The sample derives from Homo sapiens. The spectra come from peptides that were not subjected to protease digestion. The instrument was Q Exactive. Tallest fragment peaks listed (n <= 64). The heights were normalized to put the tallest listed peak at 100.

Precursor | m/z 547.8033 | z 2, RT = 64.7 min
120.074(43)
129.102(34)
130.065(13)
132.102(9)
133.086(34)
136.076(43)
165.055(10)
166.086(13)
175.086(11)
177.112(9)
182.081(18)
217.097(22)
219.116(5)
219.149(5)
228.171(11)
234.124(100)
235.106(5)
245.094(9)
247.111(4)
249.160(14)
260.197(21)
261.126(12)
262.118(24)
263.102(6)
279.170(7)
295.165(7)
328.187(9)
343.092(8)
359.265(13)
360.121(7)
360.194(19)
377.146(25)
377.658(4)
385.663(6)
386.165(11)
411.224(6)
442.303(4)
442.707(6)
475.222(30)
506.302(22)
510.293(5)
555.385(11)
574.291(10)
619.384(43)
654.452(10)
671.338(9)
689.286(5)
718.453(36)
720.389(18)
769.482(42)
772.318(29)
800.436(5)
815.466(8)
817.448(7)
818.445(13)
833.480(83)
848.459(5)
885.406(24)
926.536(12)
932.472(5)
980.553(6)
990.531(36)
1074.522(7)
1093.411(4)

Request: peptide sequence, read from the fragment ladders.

The precursor is at m/z 547.8033, its charge is 2+, and its neutral mass is 1093.592 Da.

Series: y; read from: C-terminus; start: water plus a proton (19.018):
y1 132.102: +113.084 = L/I
y2 260.197: +128.095 = K
y3 359.265: +99.068 = V
y4 506.302: +147.037 = M(+15.99)
y5 619.384: +113.082 = L/I
y6 718.453: +99.069 = V
y7 833.480: +115.027 = D
y8 980.553: +147.073 = F
Intact peptide (MH+) less the final y ion: 114.05 = N

b ladder (N-terminus first), start = proton (1.007):
b2 262.118: +261.111 = possibly F + N (order not shown)
b3 377.146: +115.028 = D

The peptide NFDVLM[Oxidation]VKL is the match, with a theoretical mass of 1093.584 Da. Telling L from I takes more than these masses.

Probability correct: 99%
Peak assignments:
y1 132.102
a2 234.124
b2-NH3 245.094
y2 260.197
b2 262.118
internal-DVL 328.187
y3 359.265
b3-NH3 360.121
internal-VLM[Oxidation] 360.194
b3 377.146
y4-CH4SO 442.303
internal-DVLM[Oxidation] 475.222
y4 506.302
y5-CH4SO 555.385
y5 619.384
y6-CH4SO 654.452
y6 718.453
y7-CH4SO 769.482
y7-H2O 815.466
y7 833.480
y8 980.553